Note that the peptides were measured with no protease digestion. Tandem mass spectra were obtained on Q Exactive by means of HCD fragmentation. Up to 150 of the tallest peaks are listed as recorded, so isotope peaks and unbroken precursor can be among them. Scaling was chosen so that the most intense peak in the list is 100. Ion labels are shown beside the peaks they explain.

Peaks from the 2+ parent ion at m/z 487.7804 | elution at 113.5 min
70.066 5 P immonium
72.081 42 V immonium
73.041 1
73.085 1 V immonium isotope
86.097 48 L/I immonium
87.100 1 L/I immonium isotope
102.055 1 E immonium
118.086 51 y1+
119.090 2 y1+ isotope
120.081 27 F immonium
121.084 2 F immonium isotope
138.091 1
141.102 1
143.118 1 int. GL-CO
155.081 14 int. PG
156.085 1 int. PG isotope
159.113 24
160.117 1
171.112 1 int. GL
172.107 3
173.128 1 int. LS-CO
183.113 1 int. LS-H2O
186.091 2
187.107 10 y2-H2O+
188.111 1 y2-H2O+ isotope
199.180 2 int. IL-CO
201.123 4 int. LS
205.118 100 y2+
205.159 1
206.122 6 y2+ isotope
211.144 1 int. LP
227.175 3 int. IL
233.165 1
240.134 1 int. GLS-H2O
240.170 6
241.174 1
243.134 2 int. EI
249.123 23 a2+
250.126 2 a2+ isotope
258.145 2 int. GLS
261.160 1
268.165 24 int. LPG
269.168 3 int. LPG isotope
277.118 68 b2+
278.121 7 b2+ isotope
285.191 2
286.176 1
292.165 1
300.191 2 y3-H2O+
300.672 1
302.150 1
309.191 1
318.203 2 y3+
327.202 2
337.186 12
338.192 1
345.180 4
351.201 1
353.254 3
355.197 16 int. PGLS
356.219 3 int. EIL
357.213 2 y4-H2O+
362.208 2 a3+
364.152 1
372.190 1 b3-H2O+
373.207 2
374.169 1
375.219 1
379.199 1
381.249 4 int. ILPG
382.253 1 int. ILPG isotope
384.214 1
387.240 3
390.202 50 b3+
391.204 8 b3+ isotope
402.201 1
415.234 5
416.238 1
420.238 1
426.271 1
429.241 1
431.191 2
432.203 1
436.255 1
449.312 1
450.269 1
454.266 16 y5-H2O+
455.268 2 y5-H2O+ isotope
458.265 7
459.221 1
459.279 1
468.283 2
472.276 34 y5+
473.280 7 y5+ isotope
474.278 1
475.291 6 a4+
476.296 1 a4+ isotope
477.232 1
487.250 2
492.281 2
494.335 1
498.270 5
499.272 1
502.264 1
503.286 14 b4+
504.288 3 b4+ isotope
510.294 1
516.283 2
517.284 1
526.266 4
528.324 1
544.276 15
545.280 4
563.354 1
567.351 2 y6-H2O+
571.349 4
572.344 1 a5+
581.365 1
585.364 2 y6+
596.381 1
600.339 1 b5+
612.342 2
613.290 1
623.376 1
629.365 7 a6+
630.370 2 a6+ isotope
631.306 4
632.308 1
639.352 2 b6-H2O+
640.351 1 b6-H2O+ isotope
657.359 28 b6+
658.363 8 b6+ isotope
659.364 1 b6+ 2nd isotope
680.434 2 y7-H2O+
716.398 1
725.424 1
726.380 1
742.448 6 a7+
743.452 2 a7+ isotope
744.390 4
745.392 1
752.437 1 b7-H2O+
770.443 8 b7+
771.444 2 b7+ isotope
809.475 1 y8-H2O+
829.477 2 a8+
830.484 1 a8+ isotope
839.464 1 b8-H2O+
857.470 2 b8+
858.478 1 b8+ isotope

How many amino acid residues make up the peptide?
Residue count: 9.

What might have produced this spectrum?
FEILPGLSV, 99%

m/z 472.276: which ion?
m/z 472.276 = y5+; the last 5 residues (PGLSV), charge 1+.

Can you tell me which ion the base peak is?
The peak at m/z 205.118 is the ion y2+, which here means the last 2 residues (SV), charge 1+.

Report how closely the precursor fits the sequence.
Error -2.2 ppm vs. calculated m/z 487.7815.